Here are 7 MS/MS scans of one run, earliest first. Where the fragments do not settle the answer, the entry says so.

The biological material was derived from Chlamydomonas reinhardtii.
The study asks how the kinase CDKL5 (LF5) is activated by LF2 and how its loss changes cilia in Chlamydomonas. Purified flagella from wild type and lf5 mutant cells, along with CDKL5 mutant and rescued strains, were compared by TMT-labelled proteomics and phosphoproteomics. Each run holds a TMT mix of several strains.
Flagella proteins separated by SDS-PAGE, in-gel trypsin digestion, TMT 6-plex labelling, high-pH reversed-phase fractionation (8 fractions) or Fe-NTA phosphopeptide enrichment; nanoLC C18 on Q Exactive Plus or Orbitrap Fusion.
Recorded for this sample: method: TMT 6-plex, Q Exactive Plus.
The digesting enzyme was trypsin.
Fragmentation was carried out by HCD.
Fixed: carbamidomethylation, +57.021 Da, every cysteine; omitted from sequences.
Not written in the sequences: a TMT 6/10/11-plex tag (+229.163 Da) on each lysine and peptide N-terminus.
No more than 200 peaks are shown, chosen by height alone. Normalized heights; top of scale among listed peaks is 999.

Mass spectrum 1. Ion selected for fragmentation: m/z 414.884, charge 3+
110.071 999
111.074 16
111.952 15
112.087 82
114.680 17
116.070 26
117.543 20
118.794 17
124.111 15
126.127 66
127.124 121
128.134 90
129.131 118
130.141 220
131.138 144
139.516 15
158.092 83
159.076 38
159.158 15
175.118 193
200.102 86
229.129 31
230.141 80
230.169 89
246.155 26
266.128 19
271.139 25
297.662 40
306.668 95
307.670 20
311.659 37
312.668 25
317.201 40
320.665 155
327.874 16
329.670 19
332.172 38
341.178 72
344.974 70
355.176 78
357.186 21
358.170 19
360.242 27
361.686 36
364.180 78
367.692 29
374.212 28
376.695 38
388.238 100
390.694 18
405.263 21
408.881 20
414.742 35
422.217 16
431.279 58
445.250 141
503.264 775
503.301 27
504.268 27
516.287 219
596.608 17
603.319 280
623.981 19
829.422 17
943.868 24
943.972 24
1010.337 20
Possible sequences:
- SADHSAAQAR (prob. 0.99)
Calculated mass: 1241.6316 Da; Organism: Chlamydomonas reinhardtii
Annotated peaks:
immonium H	110.071
b3	503.264
y6	603.319
reporter ion	130.141
y5	516.287
y1	175.118
b4^2+	320.665
reporter ion	131.138
y4	445.250
reporter ion	127.124
reporter ion	129.131
b2	388.238
reporter ion	128.134
whole tag	230.169
int(AQ)	200.102
y1-NH3	158.092
immonium R-NH3	112.087
b5-H2O^2+	355.176
b5^2+	364.180
reporter ion	126.127
b1	317.201
int(SA)	159.076
b4-H2O^2+	311.659
y7-H2O^2+	361.686
y2-NH3	229.129
y3	374.212
b3 M+1	504.268
a2	360.242
y2	246.155
int(AAQ)	271.139
y3-NH3	357.186
parent-H2O^3+	408.881
int(SAAQ)	358.170
b6-H2O^2+	390.694
immonium H M+1	111.074

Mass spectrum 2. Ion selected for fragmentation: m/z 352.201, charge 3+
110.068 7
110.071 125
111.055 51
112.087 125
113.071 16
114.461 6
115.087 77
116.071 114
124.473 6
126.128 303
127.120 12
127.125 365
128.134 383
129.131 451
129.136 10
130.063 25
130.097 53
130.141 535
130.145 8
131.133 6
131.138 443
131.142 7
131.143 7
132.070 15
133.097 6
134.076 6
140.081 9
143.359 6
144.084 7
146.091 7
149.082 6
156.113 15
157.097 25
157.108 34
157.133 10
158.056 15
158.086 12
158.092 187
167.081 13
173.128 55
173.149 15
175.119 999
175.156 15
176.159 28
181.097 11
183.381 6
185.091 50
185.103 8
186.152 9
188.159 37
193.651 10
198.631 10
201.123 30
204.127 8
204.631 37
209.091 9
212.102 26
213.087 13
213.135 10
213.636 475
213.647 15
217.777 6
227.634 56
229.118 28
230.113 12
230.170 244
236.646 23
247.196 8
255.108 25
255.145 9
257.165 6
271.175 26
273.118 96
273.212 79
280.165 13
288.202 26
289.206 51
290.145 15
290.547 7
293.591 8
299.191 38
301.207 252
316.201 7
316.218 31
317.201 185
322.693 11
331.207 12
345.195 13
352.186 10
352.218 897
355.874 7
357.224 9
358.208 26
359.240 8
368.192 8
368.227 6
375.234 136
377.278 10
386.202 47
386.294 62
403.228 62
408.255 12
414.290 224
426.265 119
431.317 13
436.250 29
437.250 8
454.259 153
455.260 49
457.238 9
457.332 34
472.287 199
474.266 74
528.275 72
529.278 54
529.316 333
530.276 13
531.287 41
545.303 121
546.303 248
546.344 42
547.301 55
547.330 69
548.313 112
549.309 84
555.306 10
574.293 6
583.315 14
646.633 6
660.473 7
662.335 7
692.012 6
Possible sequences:
- SHEPSIR (prob. 0.85)
- anything else (prob. 0.15)
Calculated mass: 1053.5770 Da
Annotated peaks:
y1	175.119
reporter ion	130.141
reporter ion	129.131
reporter ion	131.138
reporter ion	128.134
reporter ion	127.125
reporter ion	126.128
whole tag	230.170
y4	472.287
y1-NH3	158.092
b1	317.201
b2	454.259
y3	375.234
immonium R-NH3	112.087
immonium H	110.071
a2	426.265
b2^2+	227.634
a1	289.206
b2 M+1	455.260
y1-H2O	157.108
b2-H2O	436.250
y2-NH3	271.175
y2	288.202
y3-NH3	358.208
y4^2+	236.646
y5-H2O	583.315
reporter ion	127.120
reporter ion	129.136
a3	555.306
y3-H2O	357.224
b2-H2O M+1	437.250
reporter ion	130.145
reporter ion	131.142
reporter ion	131.143
reporter ion	131.133

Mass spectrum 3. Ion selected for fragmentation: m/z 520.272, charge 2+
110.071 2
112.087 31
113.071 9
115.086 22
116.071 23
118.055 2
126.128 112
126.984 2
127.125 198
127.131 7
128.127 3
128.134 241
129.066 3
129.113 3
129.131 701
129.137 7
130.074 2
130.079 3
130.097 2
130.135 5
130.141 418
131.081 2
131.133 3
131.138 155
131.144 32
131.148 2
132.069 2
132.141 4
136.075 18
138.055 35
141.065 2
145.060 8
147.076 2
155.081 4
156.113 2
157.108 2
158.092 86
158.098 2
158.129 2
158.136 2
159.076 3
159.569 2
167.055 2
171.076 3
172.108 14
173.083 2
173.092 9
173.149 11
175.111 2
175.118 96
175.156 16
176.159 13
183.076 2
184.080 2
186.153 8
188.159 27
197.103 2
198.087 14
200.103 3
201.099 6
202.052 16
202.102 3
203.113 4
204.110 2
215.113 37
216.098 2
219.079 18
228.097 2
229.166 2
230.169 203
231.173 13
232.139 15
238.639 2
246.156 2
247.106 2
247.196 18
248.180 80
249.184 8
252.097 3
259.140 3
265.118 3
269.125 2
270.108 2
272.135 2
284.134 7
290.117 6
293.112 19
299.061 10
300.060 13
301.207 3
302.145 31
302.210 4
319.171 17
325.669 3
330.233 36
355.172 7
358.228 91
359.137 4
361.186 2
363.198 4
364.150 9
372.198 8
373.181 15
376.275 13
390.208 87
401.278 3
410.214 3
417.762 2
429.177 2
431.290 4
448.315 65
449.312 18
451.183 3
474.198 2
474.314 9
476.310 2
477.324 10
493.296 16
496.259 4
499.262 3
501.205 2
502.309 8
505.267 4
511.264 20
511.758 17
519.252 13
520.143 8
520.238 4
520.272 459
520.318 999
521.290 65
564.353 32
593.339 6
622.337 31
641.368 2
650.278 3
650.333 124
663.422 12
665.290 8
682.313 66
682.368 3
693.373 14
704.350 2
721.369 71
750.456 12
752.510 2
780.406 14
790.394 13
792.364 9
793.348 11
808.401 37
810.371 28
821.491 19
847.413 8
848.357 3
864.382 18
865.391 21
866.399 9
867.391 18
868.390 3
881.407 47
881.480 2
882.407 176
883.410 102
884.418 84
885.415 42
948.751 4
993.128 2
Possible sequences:
- QYEASGR (prob. 0.65)
- anything else (prob. 0.35)
Annotated peaks:
reporter ion	129.131
parent^2+	520.272
reporter ion	130.141
reporter ion	128.134
whole tag	230.169
reporter ion	127.125
reporter ion	131.138
b3	650.333
reporter ion	126.128
y1	175.118
b1	358.228
y4	390.208
y1-NH3	158.092
b4	721.369
y6	682.313
y2-NH3	215.113
b5	808.401
a1	330.233
reporter ion	131.144
a3	622.337
immonium R-NH3	112.087
y3-NH3	302.145
parent-H2O^2+	511.264
int(YE)	293.112
immonium Y	136.075
y3	319.171
parent-NH3^2+	511.758
a2	493.296
y4-NH3	373.181
y2	232.139
a5	780.406
int(ASG-H2O)	198.087
a4	693.373
whole tag M+1	231.173
b5-H2O	790.394
int(YEA)	364.150
b6-H2O	847.413
int(SG)	145.060
y4-H2O	372.198
y6-NH3	665.290
reporter ion	127.131
reporter ion	129.137
reporter ion	130.135
int(YEAS)	451.183
int(AS)	159.076
int(YE-CO)	265.118
reporter ion	128.127
reporter ion	131.133
immonium R	129.113
y1-H2O	157.108
int(ASG)	216.098
int(AS-H2O)	141.065
b4-NH3	704.350
reporter ion	131.148
int(AS-CO)	131.081

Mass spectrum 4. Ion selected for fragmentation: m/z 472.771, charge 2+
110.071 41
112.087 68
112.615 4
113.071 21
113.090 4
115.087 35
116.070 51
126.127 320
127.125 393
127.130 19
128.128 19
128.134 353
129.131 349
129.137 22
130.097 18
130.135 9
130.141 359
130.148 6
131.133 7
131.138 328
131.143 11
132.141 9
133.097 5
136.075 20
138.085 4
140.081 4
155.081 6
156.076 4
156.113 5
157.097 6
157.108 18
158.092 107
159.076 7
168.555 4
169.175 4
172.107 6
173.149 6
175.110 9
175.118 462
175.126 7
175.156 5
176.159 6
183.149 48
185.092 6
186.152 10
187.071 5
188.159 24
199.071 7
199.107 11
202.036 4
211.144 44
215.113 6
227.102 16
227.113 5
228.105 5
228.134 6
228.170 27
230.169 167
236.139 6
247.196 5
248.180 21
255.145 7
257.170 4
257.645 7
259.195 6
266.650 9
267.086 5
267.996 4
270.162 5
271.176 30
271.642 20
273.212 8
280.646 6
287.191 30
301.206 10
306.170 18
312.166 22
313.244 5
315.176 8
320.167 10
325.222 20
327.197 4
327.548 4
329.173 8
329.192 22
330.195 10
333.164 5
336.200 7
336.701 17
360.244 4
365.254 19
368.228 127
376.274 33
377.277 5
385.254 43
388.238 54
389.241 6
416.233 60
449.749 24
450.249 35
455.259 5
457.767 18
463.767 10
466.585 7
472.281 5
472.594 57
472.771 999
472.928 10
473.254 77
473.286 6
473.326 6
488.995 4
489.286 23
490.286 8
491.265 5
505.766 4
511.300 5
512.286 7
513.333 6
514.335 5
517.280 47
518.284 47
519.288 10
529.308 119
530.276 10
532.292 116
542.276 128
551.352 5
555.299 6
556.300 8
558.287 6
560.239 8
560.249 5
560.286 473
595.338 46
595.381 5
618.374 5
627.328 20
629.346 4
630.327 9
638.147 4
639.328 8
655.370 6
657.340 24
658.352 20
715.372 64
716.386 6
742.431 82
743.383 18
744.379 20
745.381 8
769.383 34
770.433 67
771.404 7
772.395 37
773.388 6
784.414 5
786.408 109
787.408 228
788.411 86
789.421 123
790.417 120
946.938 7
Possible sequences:
- GEGSPLR (prob. 0.55)
- anything else (prob. 0.45)
Annotated peaks:
parent^2+	472.771
b4	560.286
y1	175.118
reporter ion	127.125
reporter ion	130.141
reporter ion	128.134
reporter ion	129.131
reporter ion	131.138
reporter ion	126.127
whole tag	230.169
b4-H2O	542.276
y3-NH3	368.228
y5	529.308
a4	532.292
y1-NH3	158.092
immonium R-NH3	112.087
b2	416.233
a2	388.238
int(PL-CO)	183.149
int(PL)	211.144
y3	385.254
b1	287.191
y2-NH3	271.176
b5	657.340
reporter ion	129.137
y6	658.352
reporter ion	128.128
reporter ion	127.130
y1-H2O	157.108
reporter ion	131.143
parent-H2O^2+	463.767
reporter ion	130.135
reporter ion M+1	132.141
b5-H2O	639.328
y5-NH3	512.286
int(EG-CO)	159.076
reporter ion	131.133
y4-NH3^2+	228.134
int(SP)	185.092
a2 M+1	389.241
int(SP-CO)	157.097
a1	259.195
reporter ion	130.148
int(EG)	187.071
y4-NH3	455.259
y5-H2O	511.300
a5	629.346
immonium R-NH3 M+1	113.090

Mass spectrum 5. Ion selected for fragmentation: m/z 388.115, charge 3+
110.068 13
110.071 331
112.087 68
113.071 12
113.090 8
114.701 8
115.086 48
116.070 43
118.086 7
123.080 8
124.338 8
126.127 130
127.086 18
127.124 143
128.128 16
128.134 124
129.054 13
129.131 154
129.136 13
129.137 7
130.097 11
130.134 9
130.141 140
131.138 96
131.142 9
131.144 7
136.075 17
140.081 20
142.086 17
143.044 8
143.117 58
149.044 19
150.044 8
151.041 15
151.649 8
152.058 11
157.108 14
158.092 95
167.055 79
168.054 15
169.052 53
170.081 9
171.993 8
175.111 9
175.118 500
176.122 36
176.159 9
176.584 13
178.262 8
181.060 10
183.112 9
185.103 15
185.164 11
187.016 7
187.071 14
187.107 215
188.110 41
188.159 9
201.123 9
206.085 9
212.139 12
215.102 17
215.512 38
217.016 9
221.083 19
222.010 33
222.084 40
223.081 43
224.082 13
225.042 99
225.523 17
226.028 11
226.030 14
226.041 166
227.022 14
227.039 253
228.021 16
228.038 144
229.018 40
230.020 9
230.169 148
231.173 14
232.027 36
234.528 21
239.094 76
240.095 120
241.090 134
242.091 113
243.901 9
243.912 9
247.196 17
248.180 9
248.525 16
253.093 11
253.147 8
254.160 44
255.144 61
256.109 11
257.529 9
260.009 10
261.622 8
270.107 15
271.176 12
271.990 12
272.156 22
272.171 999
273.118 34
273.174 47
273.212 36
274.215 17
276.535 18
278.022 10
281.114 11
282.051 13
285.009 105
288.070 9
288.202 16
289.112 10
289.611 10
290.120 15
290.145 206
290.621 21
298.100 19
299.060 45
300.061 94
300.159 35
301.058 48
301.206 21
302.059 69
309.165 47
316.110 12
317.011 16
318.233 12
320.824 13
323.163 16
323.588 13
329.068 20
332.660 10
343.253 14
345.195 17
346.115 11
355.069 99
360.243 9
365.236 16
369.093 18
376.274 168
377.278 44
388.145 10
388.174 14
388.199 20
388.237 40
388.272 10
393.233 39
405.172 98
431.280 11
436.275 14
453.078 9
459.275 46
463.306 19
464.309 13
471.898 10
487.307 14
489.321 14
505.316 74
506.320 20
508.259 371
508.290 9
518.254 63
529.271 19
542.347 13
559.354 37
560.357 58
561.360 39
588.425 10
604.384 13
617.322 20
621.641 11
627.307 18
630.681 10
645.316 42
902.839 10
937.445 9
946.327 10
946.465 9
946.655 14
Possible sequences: unknown

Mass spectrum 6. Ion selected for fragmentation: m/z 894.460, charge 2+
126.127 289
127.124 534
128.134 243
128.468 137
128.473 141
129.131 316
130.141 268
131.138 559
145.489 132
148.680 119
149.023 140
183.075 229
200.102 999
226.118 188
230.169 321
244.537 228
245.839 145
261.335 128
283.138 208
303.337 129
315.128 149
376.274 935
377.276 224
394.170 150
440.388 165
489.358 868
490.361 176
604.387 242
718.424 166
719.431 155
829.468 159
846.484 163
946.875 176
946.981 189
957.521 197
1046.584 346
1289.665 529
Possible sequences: unidentified

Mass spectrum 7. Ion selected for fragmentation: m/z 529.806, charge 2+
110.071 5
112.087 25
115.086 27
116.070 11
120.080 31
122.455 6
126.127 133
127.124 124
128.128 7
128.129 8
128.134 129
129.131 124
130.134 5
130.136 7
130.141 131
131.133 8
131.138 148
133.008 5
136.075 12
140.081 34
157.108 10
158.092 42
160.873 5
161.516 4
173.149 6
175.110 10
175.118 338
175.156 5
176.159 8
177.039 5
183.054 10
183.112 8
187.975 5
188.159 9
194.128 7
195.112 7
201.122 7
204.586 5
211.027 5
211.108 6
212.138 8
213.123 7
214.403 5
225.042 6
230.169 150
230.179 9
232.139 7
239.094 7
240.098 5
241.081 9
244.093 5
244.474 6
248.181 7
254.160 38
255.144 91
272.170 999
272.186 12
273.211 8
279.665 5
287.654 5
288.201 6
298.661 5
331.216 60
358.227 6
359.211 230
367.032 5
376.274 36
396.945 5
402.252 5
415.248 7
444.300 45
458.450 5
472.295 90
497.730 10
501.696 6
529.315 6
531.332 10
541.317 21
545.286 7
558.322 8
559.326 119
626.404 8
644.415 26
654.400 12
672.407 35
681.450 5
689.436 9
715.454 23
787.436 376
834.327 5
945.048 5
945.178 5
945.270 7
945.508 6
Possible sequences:
- EISIDPR (prob. 0.90)
Calculated mass: 1057.5971 Da
Annotated peaks:
y2	272.170
b5	787.436
y1	175.118
b1	359.211
whole tag	230.169
reporter ion	131.138
reporter ion	126.127
reporter ion	130.141
reporter ion	128.134
reporter ion	127.124
reporter ion	129.131
b3	559.326
y2-NH3	255.144
b2	472.295
a1	331.216
a2	444.300
y1-NH3	158.092
y2-H2O	254.160
b4	672.407
a4	644.415
immonium R-NH3	112.087
b3-H2O	541.317
b4-H2O	654.400
y1-H2O	157.108
reporter ion	131.133
reporter ion	128.129
int(IS-H2O)	183.112
reporter ion	128.128
int(IS)	201.122
reporter ion	130.136
reporter ion	130.134